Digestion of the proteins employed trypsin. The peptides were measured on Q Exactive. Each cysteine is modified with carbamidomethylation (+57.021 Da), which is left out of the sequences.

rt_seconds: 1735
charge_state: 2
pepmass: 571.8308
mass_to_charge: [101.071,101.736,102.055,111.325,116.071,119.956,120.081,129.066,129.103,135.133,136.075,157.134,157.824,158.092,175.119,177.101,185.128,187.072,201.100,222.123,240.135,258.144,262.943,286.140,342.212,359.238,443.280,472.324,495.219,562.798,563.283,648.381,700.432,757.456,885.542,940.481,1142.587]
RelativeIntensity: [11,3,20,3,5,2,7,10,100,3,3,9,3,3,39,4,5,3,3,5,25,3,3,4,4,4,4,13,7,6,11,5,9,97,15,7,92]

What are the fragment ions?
{"101.071": "a2", "102.055": "immonium E", "129.066": "b2", "158.092": "y1-NH3", "175.119": "y1", "286.140": "int GEV", "342.212": "y3-NH3", "359.238": "y3", "443.280": "y8++", "472.324": "y4", "700.432": "y6", "757.456": "y7", "885.542": "y8"}

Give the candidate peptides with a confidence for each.
GAEKGEVIALR [very high]